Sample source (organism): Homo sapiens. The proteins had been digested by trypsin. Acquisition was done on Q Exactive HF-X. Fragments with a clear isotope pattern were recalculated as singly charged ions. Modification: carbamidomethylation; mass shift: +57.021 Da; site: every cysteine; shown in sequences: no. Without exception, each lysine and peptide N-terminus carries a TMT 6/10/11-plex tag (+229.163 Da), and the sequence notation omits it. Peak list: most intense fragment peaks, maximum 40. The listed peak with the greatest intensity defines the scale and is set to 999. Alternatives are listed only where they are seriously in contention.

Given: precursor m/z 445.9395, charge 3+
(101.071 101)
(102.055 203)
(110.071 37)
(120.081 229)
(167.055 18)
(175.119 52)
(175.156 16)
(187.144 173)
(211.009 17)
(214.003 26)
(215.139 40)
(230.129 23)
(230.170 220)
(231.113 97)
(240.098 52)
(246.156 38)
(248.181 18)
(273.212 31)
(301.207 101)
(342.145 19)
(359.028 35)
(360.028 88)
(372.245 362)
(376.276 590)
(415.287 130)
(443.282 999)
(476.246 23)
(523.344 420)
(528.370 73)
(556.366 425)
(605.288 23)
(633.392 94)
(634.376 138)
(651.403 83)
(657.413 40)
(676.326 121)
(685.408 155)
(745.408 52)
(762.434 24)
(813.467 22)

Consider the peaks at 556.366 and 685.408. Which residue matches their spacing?
Spacing 129.042 -> glutamate (E), residue mass 129.043.

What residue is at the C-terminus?
Residue: lysine (K).

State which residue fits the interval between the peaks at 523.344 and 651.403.
It works out to 128.059, which fits glutamine (Q) (residue mass 128.059).

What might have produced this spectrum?
AAALEQFK [confident]

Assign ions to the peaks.
b3 443.282, y1 376.276, b4 556.366, y2 523.344, b2 372.245, immonium F 120.081, cleaved tag 230.170, immonium E 102.055, b5 685.408, y3-NH3 634.376, a3 415.287, immonium Q 101.071, b1 301.207, y3-H2O 633.392, y3 651.403, a4 528.370, a5 657.413, a1 273.212, y4-H2O 762.434, b6 813.467